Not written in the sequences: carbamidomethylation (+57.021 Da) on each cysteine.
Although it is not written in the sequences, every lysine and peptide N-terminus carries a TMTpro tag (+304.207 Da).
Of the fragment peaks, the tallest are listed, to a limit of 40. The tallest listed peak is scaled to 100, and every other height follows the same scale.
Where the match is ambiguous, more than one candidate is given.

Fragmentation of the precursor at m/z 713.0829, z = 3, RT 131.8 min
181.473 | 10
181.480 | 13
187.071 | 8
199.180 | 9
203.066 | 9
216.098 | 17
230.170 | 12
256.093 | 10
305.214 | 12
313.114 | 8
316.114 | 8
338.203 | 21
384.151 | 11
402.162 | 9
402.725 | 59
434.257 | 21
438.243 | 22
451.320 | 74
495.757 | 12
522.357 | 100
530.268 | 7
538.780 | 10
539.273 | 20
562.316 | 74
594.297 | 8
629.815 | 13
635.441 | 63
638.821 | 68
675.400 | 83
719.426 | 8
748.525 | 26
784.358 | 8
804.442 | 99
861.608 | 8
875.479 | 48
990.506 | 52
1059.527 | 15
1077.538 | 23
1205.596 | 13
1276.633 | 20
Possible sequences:
1) EQLEADSQALLLAK [99%]
Mods: only the fixed ones
Chemical formula: C82[13C]14H163N19[15N]4O30
Precursor error: -0.9 ppm
Explained intensity: 70%
Cleavages seen: 13 of 13
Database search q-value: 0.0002
From protein: Rootletin (Crocc, Q8CJ40)
Protein's organism: Mus musculus
Fragment ions: 187.071 [int AD] | 203.066 [int DS] | 216.098 [int SQ] | 305.214 [intact tag] | 316.114 [int EAD] | 402.162 [int ADSQ] | 434.257 [b_1+] | 451.320 [y_1+] | 522.357 [y_2+] | 562.316 [b_2+] | 635.441 [y_3+] | 675.400 [b_3+] | 748.525 [y_4+] | 804.442 [b_4+] | 861.608 [y_5+] | 875.479 [b_5+] | 990.506 [b_6+] | 1059.527 [b_7-H2O+] | 1077.538 [b_7+] | 1205.596 [b_8+] | 1276.633 [b_9+]

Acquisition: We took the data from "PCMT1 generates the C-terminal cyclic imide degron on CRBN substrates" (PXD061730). Organisms in this study: Homo sapiens and Mus musculus. Conditions of this sample: run type: fraction series; material: hippocampus; tmt channels: wild type and Crbn knockout mice (4 each); fraction: 4. Proteolysis was carried out with trypsin. These are HCD spectra acquired on Orbitrap Eclipse.